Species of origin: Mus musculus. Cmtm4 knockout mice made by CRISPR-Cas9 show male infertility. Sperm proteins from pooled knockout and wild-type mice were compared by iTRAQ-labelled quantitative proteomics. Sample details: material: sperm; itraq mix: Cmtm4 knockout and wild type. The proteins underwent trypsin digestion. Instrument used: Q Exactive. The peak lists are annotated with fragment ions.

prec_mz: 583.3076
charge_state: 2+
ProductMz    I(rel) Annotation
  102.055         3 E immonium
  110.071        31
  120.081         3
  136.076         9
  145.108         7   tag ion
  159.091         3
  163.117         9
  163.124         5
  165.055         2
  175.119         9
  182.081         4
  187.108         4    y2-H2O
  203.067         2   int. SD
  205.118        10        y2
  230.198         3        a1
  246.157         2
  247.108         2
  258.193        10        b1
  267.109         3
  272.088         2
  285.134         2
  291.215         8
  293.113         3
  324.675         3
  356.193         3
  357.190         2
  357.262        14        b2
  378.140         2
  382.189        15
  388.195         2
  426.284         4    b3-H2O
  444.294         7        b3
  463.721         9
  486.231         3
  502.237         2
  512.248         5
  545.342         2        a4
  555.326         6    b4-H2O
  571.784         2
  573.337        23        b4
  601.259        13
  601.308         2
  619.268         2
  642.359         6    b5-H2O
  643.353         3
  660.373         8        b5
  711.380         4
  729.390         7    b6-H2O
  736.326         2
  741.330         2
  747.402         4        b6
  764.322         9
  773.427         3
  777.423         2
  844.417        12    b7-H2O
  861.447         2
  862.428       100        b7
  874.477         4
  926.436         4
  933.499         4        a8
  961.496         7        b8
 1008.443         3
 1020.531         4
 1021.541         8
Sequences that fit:
1. (itraq4)-LVSESSDVVS [confident, 99%]
Chemical formula: C46[13C]3H84N11[15N]O20
Calculated monoisotopic mass: 1164.5996 Da
Error: +0.9 ppm
Backbone bonds with an ion: 8 of 9
Protein match: Keratin, type II cytoskeletal 8 (Krt8, P11679)
Position in protein: 480-489
Species: Mus musculus
Measured neutral mass: 1164.601 Da
Order not shown by the fragments: V9-S10